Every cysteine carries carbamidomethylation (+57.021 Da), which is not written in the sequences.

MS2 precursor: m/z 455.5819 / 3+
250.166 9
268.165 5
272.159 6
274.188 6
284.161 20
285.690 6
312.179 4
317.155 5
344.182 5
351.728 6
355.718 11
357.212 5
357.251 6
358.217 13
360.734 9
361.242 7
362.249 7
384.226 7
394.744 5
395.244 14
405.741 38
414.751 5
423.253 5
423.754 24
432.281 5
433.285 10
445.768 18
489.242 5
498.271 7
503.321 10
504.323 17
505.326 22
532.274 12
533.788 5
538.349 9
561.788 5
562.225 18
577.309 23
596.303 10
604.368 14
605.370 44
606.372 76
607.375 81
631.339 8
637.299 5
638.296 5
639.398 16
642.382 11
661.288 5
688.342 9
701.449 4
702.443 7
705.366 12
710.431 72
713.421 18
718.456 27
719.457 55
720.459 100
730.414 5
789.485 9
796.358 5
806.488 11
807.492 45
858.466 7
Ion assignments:
m/z 532.274: y4
m/z 631.339: y5
m/z 498.271: y8++
m/z 858.466: y7
m/z 274.188: y2
m/z 533.788: y9++
m/z 730.414: y6
Shortlist:
#1 ANIAHQVVEEVR	high, 90%
Modified residues: none
Molecular formula: C58H97N19O19
Monoisotopic mass: 1363.7208 Da
Bonds covered: 7 of 11
Organism: Myxococcus xanthus
Order not fixed by the main ion series: A1-I3, V11-R12

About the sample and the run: The sample was taken from Myxococcus xanthus DK 1622. Sample details: strain: DK1622 background; material: cells. Cleaved with trypsin. Mass spectrometer Orbitrap Exploris 480, fragmentation HCD.